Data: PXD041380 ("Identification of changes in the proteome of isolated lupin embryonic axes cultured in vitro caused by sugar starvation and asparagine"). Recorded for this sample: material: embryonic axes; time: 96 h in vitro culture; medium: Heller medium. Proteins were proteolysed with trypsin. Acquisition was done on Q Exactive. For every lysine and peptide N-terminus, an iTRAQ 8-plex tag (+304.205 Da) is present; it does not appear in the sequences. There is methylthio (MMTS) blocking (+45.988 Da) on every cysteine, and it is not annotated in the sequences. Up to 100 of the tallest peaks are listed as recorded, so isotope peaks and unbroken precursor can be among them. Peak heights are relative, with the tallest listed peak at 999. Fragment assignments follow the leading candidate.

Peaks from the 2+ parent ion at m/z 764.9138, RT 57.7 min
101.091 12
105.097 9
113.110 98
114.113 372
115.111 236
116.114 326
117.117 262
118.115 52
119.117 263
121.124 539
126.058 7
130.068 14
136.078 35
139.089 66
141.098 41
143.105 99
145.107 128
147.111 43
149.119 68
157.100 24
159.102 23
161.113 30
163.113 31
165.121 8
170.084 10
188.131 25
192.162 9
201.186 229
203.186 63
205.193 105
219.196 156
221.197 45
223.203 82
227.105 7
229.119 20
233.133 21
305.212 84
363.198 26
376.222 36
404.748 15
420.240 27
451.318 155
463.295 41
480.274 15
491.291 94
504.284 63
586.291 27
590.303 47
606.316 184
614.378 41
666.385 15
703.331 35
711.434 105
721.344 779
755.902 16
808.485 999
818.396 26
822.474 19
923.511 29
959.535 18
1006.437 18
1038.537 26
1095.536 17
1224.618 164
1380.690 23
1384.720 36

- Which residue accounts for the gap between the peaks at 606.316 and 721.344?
  gap=115.028; residue=aspartate (D); residue mass=115.027

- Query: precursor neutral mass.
  The value is 1527.813 Da, the product of (m/z − 1.00728) and 2.

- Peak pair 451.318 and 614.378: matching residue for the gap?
  The observed gap, 163.060, agrees with the residue mass of tyrosine (Y), 163.063.

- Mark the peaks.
  y(1) 451.318
y(2) 614.378
y(3) 711.434
y(4) 808.485
y(4)^2 404.748
y(5) 923.511
y(6) 1038.537
b(1) 491.291
b(2) 606.316
b(3) 721.344
b(4) 818.396
b(3)-18 703.331
a(1) 463.295
prec-18^2 755.902
cleaved tag 305.212
tag reporter 113.110
tag reporter 114.113
tag reporter 115.111
tag reporter 116.114
tag reporter 117.117
tag reporter 118.115
tag reporter 119.117

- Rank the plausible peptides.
  WDDPPYK - secure

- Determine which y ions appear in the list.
  y1, y2, y3, y4, y5 and y6.

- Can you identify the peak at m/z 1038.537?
  The ion y(6) gives the peak at m/z 1038.537; it corresponds to the last 6 residues (DDPPYK), charge 1+.

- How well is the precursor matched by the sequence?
  The m/z calculates to 764.9164, so the error is -3.4 ppm.

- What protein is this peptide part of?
  alpha-D-xyloside xylohydrolase (Lalb_Chr10g0099981, A0A6A5NXQ9, Lupinus albus), residues 496 to 502; number of other genes with the same peptide: 3.